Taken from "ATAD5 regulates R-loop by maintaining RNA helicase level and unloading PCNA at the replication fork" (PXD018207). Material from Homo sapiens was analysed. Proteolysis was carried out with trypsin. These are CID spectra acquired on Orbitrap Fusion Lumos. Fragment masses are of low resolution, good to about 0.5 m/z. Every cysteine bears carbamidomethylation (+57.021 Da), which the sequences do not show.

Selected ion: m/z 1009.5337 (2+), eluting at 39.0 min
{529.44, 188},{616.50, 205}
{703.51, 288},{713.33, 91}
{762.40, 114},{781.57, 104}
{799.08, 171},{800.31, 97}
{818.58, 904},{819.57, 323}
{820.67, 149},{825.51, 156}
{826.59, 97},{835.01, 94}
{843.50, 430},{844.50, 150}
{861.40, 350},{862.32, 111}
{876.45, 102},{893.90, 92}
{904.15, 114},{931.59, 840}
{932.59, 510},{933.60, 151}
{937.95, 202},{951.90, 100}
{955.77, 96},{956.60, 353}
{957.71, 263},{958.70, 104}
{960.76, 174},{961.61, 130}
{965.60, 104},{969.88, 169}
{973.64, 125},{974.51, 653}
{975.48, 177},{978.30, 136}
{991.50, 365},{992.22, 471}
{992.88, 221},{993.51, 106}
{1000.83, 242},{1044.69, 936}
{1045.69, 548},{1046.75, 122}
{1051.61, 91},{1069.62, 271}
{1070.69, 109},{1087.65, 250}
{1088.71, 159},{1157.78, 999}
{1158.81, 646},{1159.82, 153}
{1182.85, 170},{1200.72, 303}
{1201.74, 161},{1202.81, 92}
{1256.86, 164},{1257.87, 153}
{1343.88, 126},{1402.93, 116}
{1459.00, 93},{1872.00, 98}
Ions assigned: 529.44 = y5, 616.50 = y6, 703.51 = y7, 818.58 = y8, 931.59 = y9, 1044.69 = y10, 1157.78 = y11, 1256.86 = y12, 1343.88 = y13, 1459.00 = y14, 762.40 = b7, 861.40 = b8, 974.51 = b9, 1087.65 = b10, 1200.72 = b11, 1402.93 = b13, 1872.00 = b18, 843.50 = b8-H2O, 956.60 = b9-H2O, 1069.62 = b10-H2O, 1000.83 = parent-H2O 2+, 819.57 = y8 iso1, 844.50 = b8-H2O iso1, 862.32 = b8 iso1, 932.59 = y9 iso1, 957.71 = b9-H2O iso1, 975.48 = b9 iso1, 1045.69 = y10 iso1, 1070.69 = b10-H2O iso1, 1088.71 = b10 iso1, 1158.81 = y11 iso1, 1201.74 = b11 iso1, 1257.87 = y12 iso1
Interpretation: LSETEDSVIIIDSSPTALK (confidence 0.99)
Chemical formula: C87H148N20O34 | Monoisotopic mass: 2017.0467 Da | Mass error: +3.1 ppm | Bond coverage: 11 of 18 | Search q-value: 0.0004 | Residues whose order the peaks leave open: L1-E5, P15-L18